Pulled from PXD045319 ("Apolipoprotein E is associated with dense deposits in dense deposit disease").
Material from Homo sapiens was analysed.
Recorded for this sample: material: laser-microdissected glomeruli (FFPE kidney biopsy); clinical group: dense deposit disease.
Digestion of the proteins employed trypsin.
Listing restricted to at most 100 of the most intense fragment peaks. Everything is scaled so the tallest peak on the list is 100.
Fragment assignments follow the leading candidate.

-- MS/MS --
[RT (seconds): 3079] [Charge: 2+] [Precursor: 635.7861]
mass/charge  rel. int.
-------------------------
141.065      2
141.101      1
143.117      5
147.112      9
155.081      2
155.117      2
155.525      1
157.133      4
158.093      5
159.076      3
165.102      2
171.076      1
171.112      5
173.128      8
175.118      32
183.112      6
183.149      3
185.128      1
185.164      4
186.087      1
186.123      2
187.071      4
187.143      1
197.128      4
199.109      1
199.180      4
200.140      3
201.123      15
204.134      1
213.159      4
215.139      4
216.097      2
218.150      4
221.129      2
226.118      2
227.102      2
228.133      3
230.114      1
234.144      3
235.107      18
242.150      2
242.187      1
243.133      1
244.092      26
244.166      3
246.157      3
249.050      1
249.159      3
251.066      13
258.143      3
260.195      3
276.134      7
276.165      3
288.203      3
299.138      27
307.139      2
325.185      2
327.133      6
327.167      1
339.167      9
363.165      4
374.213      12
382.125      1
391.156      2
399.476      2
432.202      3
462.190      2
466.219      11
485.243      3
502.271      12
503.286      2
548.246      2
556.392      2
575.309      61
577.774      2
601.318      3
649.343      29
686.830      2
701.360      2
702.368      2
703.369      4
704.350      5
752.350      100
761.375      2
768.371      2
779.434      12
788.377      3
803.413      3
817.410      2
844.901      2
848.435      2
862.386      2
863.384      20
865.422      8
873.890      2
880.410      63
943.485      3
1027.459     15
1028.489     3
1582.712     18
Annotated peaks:
175.118  y1
246.157  y2
374.213  y3
502.271  y4
649.343  y5
752.350  y6
880.410  y7
244.092  b3
391.156  b4
158.093  y1-NH3
485.243  y4-NH3
863.384  y7-NH3
216.097  a3
363.165  a4
159.076  internal AD-CO
187.071  internal AD
276.134  internal FQ
Potential peptides:
* GADFQCFQQAR (near certain)
PTMs: none | Monoisotopic mass: 1269.5561 Da | Precursor error: +1.3 ppm | Share of listed intensity explained: 45% | Backbone bonds with an ion: 8 of 10 | Protein: Collagen alpha-1(XVIII) chain (COL18A1, P39060) | Protein's organism: Homo sapiens | Measured neutral mass: 1269.558 Da